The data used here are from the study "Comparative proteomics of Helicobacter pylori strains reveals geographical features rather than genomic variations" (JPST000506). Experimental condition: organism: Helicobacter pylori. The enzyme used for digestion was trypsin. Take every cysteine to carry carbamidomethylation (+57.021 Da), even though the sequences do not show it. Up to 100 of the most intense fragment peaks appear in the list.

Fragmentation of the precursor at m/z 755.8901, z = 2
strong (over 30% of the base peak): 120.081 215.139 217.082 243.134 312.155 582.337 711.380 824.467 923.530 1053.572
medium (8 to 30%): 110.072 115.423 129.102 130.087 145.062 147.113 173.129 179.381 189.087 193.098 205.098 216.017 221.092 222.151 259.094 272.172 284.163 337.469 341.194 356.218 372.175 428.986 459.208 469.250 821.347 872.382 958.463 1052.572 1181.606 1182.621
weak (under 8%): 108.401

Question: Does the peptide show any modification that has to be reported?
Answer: No, none.

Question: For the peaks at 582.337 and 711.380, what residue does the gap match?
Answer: Measured gap 129.043 versus residue mass 129.043: a match to glutamate (E).

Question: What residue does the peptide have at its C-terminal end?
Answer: Lysine (K).

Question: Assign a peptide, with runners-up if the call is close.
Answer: DTIEEVIELQGHK
Conf.: 0.99

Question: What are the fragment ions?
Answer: imm. H at 110.07 | y(1)-H2O at 129.10 | y(1)-NH3 at 130.09 | y(1) at 147.11 | a(2) at 189.09 | TI internal at 215.14 | b(2) at 217.08 | IE internal at 243.13 | EE internal at 259.09 | b(3)-H2O at 312.16 | y(3) at 341.19 | IEL internal at 356.22 | IEE internal at 372.18 | b(4) at 459.21 | y(4) at 469.25 | y(5) at 582.34 | y(6) at 711.38 | y(7) at 824.47 | y(8) at 923.53 | y(9) at 1052.57 | y(10) at 1181.61

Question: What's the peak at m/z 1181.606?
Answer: At m/z 1181.606 the ion is y(10), which denotes the last 10 residues (EEVIELQGHK), charge 1+.